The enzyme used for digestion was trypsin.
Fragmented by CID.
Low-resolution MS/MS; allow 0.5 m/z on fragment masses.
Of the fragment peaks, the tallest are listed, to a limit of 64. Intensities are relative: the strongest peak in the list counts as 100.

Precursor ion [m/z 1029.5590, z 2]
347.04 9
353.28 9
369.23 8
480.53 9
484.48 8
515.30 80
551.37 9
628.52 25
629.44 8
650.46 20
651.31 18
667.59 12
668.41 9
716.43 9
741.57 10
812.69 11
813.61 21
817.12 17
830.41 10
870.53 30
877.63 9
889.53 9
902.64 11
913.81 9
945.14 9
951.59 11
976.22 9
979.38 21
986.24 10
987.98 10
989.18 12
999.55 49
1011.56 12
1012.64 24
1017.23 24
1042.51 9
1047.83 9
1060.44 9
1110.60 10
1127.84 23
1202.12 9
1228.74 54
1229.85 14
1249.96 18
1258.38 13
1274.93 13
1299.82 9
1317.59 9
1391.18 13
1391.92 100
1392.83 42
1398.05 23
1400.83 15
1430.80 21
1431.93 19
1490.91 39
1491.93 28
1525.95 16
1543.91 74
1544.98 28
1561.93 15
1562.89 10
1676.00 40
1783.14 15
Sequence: IGLVNAVYTQEELLPAAEK
Conf.: very high
Competing matches: none
Mods: none
Molecular formula: C93H152N22O30
Intensity explained: 70%
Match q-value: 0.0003
Residues whose order the peaks leave open: I1-V4, P15-A16, E18-K19
Peak annotations: 347.04 y3, 515.30 y5, 628.52 y6, 741.57 y7, 870.53 y8, 999.55 y9, 1127.84 y10, 1228.74 y11, 1391.92 y12, 1490.91 y13, 1561.93 y14, 1676.00 y15, 667.59 b7, 830.41 b8, 1317.59 b12, 1430.80 b13, 1543.91 b14, 1783.14 b17, 1110.60 y10-NH3, 480.53 b5-NH3, 551.37 b6-NH3, 650.46 b7-NH3, 812.69 b8-H2O, 813.61 b8-NH3, 1042.51 b10-NH3, 1299.82 b12-H2O, 1525.95 b14-H2O, 629.44 y6 M+1, 1229.85 y11 M+1, 1392.83 y12 M+1, 1431.93 b13 M+1, 1491.93 y13 M+1, 1544.98 b14 M+1, 1562.89 y14 M+1